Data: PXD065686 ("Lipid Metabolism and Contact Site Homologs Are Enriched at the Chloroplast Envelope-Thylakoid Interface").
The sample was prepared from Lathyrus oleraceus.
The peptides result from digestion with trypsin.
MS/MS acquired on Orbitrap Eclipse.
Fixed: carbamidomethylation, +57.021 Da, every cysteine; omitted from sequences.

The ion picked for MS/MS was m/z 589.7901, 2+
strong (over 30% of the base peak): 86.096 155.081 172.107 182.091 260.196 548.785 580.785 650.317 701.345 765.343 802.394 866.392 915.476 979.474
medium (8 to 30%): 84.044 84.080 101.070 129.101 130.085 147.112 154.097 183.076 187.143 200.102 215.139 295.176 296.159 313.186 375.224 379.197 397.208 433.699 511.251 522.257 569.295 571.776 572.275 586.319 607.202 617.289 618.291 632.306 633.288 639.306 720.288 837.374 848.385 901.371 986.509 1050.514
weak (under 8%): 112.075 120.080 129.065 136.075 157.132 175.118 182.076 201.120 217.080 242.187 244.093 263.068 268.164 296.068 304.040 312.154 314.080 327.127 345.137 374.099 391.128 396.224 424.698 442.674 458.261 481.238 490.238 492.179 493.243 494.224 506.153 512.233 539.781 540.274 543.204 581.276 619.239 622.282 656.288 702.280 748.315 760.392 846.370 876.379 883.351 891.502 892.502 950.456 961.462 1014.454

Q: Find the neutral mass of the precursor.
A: With 1.00728 as the proton mass, (m/z − 1.00728) × 2 = 1177.566 Da.

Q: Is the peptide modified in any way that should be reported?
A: Yes. Modification entry: oxidation on M7.

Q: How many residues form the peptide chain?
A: 10 amino acid residues.

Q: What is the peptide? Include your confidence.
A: QALTDQM[+15.9949]DLK
Confidence: confident, 99%
Other contenders: none

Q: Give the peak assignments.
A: 84.044: Q-NH3 immonium; 84.080: K-NH3 immonium; 86.096: L/I immonium; 101.070: a1; 129.101: y1-H2O; 130.085: y1-NH3; 147.112: y1; 172.107: a2; 182.091: b2-H2O; 183.076: b2-NH3; 187.143: internal LT-CO; 200.102: b2; 215.139: internal LT; 217.080: internal TD; 242.187: y2-H2O; 244.093: internal DQ; 260.196: y2; 263.068: internal M[+15.9949]D; 295.176: b3-H2O; 296.159: b3-NH3; 313.186: b3; 327.127: internal TDQ-H2O; 345.137: internal TDQ; 375.224: y3; 391.128: internal DQM[+15.9949]; 396.224: b4-H2O; 397.208: b4-NH3; 424.698: y7-H2O^2; 433.699: y7^2; 458.261: y4-CH4SO; 481.238: y8-H2O^2; 490.238: y8^2; 506.153: internal DQM[+15.9949]D; 511.251: b5-H2O; 512.233: b5-NH3; 522.257: y4; 580.785: parent-H2O^2; 581.276: parent-NH3^2; 586.319: y5-CH4SO; 632.306: y5-H2O; 633.288: y5-NH3; 639.306: b6-H2O; 650.317: y5; 701.345: y6-CH4SO; 748.315: y6-NH3; 765.343: y6; 802.394: y7-CH4SO; 848.385: y7-H2O; 866.392: y7; 901.371: b8-H2O; 915.476: y8-CH4SO; 961.462: y8-H2O; 979.474: y8; 986.509: y9-CH4SO; 1014.454: b9-H2O; 1050.514: y9